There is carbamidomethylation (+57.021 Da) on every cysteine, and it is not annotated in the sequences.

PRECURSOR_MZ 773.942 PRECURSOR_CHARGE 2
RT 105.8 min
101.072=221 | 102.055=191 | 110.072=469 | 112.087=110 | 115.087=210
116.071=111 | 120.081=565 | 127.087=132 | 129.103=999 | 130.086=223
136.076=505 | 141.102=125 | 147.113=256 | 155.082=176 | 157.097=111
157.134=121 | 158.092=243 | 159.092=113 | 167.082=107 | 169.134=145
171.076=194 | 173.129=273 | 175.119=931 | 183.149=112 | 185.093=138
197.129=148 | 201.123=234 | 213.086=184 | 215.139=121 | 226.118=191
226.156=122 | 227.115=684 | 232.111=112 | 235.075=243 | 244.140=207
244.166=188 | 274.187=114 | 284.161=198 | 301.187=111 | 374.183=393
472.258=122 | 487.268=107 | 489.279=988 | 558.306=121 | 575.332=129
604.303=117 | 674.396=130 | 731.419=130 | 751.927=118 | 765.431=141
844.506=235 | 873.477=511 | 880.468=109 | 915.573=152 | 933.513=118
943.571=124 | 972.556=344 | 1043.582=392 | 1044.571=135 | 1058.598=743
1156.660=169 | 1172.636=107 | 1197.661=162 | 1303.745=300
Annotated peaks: Imm-R-NH3 = 112.087 | Imm-F = 120.081 | int. VG-CO = 129.103 | int. VG = 157.097 | y1-NH3 = 158.092 | int. TV-CO = 173.129 | y1 = 175.119 | int. TV = 201.123 | b2-NH3 = 227.115 | b2 = 244.140 | y2 = 274.187 | b3-NH3 = 374.183 | y4-NH3 = 472.258 | b4-NH3 = 487.268 | y4 = 489.279 | b5-NH3 = 558.306 | b5 = 575.332 | y5 = 604.303 | b6 = 674.396 | b7 = 731.419 | precursor-NH3^2 = 765.431 | b8 = 844.506 | y8 = 873.477 | a9 = 915.573 | b9 = 943.571 | y9 = 972.556 | y10 = 1043.582 | b10 = 1058.598 | y11 = 1156.660 | b11 = 1172.636 | y12 = 1303.745
First choice: SRFLAVGLVDNTVR
Estimated confidence: very strong
Other contenders: nothing close
Bond coverage: 12 of 13
Source protein: Splicing factor 3B subunit 3 (SF3B3, Q15393)
Taxon: Homo sapiens
Measured neutral mass: 1545.869 Da
Residues whose order the peaks leave open: S1-R2

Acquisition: The sample was prepared from Homo sapiens. Conditions of this sample: material: fibroblast cells; treatment: interleukin 1-beta; extract: nuclear protein fraction; method: data-dependent LC-MS/MS, Q Exactive, label-free. Protein digestion was performed with trypsin. Dissociation method: HCD.